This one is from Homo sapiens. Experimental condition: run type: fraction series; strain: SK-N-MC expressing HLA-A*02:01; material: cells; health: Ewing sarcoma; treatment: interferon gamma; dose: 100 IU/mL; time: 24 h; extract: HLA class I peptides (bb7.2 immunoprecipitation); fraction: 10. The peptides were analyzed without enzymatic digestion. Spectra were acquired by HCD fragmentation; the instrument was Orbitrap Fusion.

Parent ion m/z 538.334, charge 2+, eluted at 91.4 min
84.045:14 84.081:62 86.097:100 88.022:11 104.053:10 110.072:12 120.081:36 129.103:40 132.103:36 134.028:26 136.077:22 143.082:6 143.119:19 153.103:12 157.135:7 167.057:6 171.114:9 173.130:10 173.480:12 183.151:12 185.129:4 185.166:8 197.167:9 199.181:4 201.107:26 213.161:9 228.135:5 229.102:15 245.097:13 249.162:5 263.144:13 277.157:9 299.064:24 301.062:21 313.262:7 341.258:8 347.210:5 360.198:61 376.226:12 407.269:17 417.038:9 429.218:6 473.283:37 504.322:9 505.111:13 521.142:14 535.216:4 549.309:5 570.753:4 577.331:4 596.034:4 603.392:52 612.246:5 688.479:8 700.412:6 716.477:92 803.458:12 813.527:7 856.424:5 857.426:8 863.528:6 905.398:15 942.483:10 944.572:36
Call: KVIYVLPML (0.99)
PTMs: none
Molecular formula: C53H90N10O11S
Explained intensity: 60%
Bond coverage: 6 of 8
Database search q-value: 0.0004
Organism: Homo sapiens
Peak identities:
y1	132.103
y2	263.144
y3	360.198
y4	473.283
b3	341.258
b4	504.322
b5	603.392
b6	716.477
b7	813.527
b7 2+	407.269
b8	944.572
a3	313.262
a6	688.479
int(VI-CO)	185.166
int(PM-CO)	201.107
int(VI)	213.161
int(PM)	229.102
int(IY-CO)	249.162
int(IY)	277.157
int(VIY)	376.226
imm(K-NH3)	84.081
imm(L/I)	86.097
imm(M)	104.053
imm(Y)	136.077